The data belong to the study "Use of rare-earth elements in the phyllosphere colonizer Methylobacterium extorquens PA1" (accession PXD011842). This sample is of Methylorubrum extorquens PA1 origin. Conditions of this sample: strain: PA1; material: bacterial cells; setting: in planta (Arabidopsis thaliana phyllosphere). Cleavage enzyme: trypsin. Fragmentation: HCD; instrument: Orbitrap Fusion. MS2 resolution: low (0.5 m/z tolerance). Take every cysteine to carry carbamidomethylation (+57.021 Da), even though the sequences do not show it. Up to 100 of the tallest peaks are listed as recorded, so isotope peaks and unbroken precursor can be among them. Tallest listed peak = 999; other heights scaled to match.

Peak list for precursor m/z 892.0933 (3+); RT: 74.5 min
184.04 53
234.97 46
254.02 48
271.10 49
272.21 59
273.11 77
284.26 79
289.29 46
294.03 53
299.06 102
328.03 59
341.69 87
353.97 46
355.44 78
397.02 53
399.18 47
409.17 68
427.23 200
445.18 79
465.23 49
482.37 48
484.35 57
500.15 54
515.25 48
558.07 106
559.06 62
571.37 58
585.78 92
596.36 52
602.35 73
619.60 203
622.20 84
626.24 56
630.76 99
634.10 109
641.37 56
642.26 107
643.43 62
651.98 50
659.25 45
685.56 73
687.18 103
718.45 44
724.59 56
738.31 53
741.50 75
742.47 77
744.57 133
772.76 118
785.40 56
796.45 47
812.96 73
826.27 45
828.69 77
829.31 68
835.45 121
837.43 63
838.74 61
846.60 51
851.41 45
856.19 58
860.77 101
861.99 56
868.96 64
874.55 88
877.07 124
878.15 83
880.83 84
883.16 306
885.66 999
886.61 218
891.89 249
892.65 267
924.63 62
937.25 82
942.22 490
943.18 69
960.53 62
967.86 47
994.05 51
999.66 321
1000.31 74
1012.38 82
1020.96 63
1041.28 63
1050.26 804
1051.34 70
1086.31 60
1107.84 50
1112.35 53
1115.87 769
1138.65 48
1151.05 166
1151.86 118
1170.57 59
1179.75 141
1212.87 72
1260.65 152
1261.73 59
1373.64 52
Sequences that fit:
1. GDGSGAMTDLPEGILGENEVLSNRDK: confident
Theoretical neutral mass: 2673.2552 Da | Error: +1.1 ppm | Matched intensity: 44% | Bond coverage: 11 of 25 | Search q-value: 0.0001 | Precursor neutral mass: 2673.258 Da | Order taken from the database: G1-S4, P11-E12, G13-I14, G16-N18, E19-K26
Peaks accounted for: 299.06 b4-18 | 427.23 b6-18 | 445.18 b6 | 558.07 b7-18 | 585.78 b13-18^2 | 630.76 y11^2 | 642.26 b14-18^2 | 659.25 b8-18 | 772.76 y14^2 | 885.66 y16^2 | 942.22 y17^2 | 960.53 y8 | 999.66 y18^2 | 1050.26 y19^2 | 1115.87 y20^2 | 1151.05 y21^2 | 1179.75 y22^2 | 1260.65 y11 | 1261.73 y11 isotope | 1373.64 y12